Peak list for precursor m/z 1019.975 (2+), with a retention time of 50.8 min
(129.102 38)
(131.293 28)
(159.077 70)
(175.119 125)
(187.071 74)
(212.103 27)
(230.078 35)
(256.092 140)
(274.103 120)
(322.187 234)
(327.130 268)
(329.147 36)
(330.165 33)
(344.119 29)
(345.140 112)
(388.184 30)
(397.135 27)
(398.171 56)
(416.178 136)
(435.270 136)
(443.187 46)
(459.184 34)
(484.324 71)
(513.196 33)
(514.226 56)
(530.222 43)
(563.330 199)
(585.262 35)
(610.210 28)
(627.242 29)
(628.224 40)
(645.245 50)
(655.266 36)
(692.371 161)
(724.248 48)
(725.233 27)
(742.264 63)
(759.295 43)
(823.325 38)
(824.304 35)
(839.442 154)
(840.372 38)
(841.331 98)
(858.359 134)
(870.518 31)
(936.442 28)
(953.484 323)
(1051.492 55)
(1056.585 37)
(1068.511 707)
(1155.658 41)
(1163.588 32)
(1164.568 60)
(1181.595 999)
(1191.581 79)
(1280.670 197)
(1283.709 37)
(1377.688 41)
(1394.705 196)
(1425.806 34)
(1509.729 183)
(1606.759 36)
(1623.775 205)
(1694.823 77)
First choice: DASAANDNVIDNFEQIFR
Estimated confidence: secure, 99%
Molecular formula: C87H131N25O32
Theoretical neutral mass: 2037.9392 Da
Share of listed intensity explained: 87%
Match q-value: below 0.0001
Species: Akkermansia muciniphila
Measured neutral mass: 2037.935 Da
Interpreted peaks:
y9: 1181.60
y8: 1068.51
y7: 953.48
b4-H2O: 327.13
y2: 322.19
y13: 1623.78
y4: 563.33
y10: 1280.67
y11: 1394.71
y12: 1509.73
y5: 692.37
y6: 839.44
b3-H2O: 256.09
y3: 435.27
b5: 416.18
b9: 858.36
y1: 175.12
b3: 274.10
b4: 345.14
b9-NH3: 841.33
y14: 1694.82
b2: 187.07
a2: 159.08
b8-NH3: 742.26
y9-NH3: 1164.57
b5-H2O: 398.17
y8-NH3: 1051.49
b7: 645.25
internal NDNV: 443.19
b6: 530.22
b8: 759.30
y11-NH3: 1377.69
b7-NH3: 628.22
y13-NH3: 1606.76
internal DNV: 329.15
internal ND: 230.08
b6-NH3: 513.20
y9-H2O: 1163.59
a5: 388.18
internal NDN: 344.12
b7-H2O: 627.24

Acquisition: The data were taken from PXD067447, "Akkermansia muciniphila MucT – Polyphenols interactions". Material from Akkermansia muciniphila ATCC BAA-835 was analysed. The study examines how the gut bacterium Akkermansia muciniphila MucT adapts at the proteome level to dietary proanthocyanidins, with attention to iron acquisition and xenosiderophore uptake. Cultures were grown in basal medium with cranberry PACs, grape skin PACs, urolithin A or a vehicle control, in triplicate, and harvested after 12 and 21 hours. Conditions of this sample: strain: MucT (ATCC BAA-835); material: cells; medium: basal medium; treatment: vehicle control; time: 12 h. The proteins had been digested by trypsin. The spectra come from Orbitrap Exploris 480, and fragmentation was by HCD.